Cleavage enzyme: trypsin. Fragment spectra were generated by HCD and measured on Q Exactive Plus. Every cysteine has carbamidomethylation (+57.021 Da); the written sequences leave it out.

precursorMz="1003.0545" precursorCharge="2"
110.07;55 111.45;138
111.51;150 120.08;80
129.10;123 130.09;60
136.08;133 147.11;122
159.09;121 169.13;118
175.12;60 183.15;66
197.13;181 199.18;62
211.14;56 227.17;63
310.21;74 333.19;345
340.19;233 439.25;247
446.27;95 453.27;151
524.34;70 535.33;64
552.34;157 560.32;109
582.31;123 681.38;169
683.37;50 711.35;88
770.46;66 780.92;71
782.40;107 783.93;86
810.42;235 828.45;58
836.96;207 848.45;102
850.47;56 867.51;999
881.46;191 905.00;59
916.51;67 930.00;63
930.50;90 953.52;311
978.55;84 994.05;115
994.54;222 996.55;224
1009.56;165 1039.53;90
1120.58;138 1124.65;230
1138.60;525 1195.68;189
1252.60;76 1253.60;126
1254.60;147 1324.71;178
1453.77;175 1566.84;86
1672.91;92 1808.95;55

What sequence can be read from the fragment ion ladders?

The precursor ion (m/z 1003.0545, charge 2+) has a neutral mass of 2004.094 Da.

y series, C-terminal residue first, counted from water plus a proton (19.018):
y1 147.11: +128.09 = K
y2 333.19: +186.08 = W
y3 446.27: +113.08 = L/I
y4 560.32: +114.05 = N
y6 770.46: +210.14 = a gap that fits L/I + P (order open)
y7 867.51: +97.05 = P
y8 996.55: +129.04 = E
y9 1124.65: +128.10 = K
y10 1195.68: +71.03 = A
y11 1324.71: +129.03 = E
y12 1453.77: +129.06 = E
y13 1566.84: +113.07 = L/I
y15 1808.95: +242.11 = a gap that fits E + L/I, or N + Q (order open)
Going from the last y ion to the whole peptide (MH+): 196.15 = a stretch of undetermined residues

b series, read from the N-terminus, beginning at a proton (1.007):
b2 197.13: +196.12 = a gap that fits P + V (order open)
b3 310.21: +113.08 = L/I
b4 439.25: +129.04 = E
b5 552.34: +113.09 = L/I
b6 681.38: +129.04 = E
b7 810.42: +129.04 = E
b8 881.46: +71.04 = A
b9 1009.56: +128.10 = K
b10 1138.60: +129.04 = E
b(n) 1672.91: +534.31 = a stretch of undetermined residues
Delta mass, final b ion to full peptide (MH+ minus water): 314.18 = a gap that fits K + W (order open)

The steps fix <gap 196.12>LELEEAKEP<gap 210.14>NLWK, where a mass stands for residues that they leave open. Read L as L or I.

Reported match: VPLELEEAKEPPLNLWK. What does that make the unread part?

The gap of 196.12 is VP, calculated 196.121.
The gap of 210.14 is PL, calculated 210.137.
Peptide mass: 2004.093 Da (calculated).

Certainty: 0.99
Explained peaks:
y7: 867.51
b10: 1138.60
y2: 333.19
y16²⁺: 953.52
b4: 439.25
b7: 810.42
int. PLE: 340.19
y9: 1124.65
y8: 996.55
prec-NH3²⁺: 994.54
b15²⁺: 836.96
b8: 881.46
y10: 1195.68
b2: 197.13
y11: 1324.71
y12: 1453.77
b6: 681.38
b9: 1009.56
b5: 552.34
int. PLEL: 453.27
b10-H2O: 1120.58
y1-H2O: 129.10
y1: 147.11
immonium W: 159.09
a2: 169.13
prec-H2O²⁺: 994.05
y4: 560.32
y14²⁺: 848.45
y3: 446.27
b15: 1672.91
b16²⁺ M+1: 930.50
int. PLELEE: 711.35
y13: 1566.84
y13²⁺: 783.93
y8-H2O: 978.55
b3: 310.21
a5: 524.34
y6: 770.46
int. PL-CO: 183.15
int. PPLNL: 535.33
b16²⁺: 930.00
y1-NH3: 130.09
y15²⁺: 905.00
b15-NH3²⁺: 828.45
int. PL: 211.14
y7-NH3: 850.47
y15: 1808.95